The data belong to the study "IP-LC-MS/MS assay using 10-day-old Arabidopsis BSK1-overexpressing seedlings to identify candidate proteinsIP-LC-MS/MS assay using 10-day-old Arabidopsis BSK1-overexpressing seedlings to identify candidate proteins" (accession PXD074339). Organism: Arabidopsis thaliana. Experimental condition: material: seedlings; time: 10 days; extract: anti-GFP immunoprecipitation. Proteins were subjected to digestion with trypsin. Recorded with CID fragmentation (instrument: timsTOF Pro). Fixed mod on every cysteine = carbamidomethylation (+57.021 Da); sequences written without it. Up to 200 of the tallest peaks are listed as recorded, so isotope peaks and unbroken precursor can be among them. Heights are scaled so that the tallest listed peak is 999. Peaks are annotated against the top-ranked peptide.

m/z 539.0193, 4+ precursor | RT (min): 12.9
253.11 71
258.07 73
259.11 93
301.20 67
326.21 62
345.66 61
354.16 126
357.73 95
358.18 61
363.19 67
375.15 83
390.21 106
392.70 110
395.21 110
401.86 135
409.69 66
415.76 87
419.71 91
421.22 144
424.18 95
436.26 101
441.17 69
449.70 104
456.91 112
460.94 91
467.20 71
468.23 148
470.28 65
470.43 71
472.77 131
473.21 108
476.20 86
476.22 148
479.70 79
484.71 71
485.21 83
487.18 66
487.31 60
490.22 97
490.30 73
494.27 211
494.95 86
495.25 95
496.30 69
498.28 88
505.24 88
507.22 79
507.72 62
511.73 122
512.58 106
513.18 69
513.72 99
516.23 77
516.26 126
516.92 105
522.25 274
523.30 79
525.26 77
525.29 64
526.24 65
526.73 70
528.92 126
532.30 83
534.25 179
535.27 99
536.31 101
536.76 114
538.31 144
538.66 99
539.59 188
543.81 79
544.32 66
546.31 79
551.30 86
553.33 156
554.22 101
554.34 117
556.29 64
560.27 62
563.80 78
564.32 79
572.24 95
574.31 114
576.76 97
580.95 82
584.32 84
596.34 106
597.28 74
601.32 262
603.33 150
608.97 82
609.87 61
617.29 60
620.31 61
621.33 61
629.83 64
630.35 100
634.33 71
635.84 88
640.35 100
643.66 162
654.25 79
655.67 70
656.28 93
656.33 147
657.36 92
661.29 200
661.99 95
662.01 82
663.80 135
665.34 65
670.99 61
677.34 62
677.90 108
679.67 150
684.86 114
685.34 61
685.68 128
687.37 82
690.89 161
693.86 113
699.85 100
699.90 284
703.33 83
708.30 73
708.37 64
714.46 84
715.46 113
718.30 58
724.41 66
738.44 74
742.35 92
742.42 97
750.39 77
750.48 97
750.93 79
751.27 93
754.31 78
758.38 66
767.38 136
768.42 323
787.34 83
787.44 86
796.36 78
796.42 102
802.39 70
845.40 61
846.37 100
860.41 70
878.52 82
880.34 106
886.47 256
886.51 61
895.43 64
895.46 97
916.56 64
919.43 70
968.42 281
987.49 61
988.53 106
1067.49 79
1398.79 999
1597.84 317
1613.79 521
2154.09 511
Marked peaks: 601.32 y11(2+), 886.47 y8, 494.27 y9(2+), 534.25 b10(2+), 468.23 b9-17(2+), 767.38 b7, 685.68 y19(3+) M+1, 684.86 y13-18(2+), 693.86 y13(2+), 551.30 b5, 523.30 a5, 543.81 y10(2+), 1067.49 b10, 919.43 y17-17(2+), 758.38 y14(2+), 470.28 y4-17, 629.83 y12(2+), 895.43 b8, 620.31 b6-18, 685.34 y19(3+), 487.31 y4
Match: VAKDHSEQGDVTGDNIRPSK
Reliability: 0.90
Bond coverage: 10 of 19